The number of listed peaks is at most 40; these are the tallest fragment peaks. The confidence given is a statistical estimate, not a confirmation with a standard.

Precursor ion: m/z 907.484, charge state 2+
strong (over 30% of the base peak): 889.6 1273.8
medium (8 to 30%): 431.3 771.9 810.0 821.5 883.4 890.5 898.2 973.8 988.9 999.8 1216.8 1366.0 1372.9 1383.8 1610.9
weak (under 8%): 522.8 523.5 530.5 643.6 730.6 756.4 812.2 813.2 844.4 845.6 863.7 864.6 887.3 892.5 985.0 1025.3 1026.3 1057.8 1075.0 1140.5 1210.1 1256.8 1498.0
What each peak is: 431.3 y(4), 530.5 y(5) +V, 643.6 y(6) +L, 730.6 y(7) +S, 973.8 y(9) +EN, 1216.8 y(11) +NE, 1273.8 y(12) +G, 1372.9 y(13) +V, 821.5 y(16)^2 +IGV, 1383.8 b(14), 1498.0 b(15) +N, 1610.9 b(16) +I, 523.5 b(6)-H2O, 1366.0 b(14)-H2O
Matches:
- ATIGVVGNEENSLVNIGK - confident, 99%
Monoisotopic mass: 1812.9581 Da; Backbone bonds with an ion: 11 of 17; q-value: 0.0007; From protein: Large ribosomal subunit protein uL2 (rplB, Q4AAE3)

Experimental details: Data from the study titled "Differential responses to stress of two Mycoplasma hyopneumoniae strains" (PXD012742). Species listed for the study: Mesomycoplasma hyopneumoniae J and Mesomycoplasma hyopneumoniae 7448. Sample conditions: strain: 7448; treatment: control (no stress). Proteins were cut into peptides with trypsin. Fragmentation was carried out by CID, with LTQ Orbitrap Elite as the instrument. Fragment tolerance: 0.5 m/z.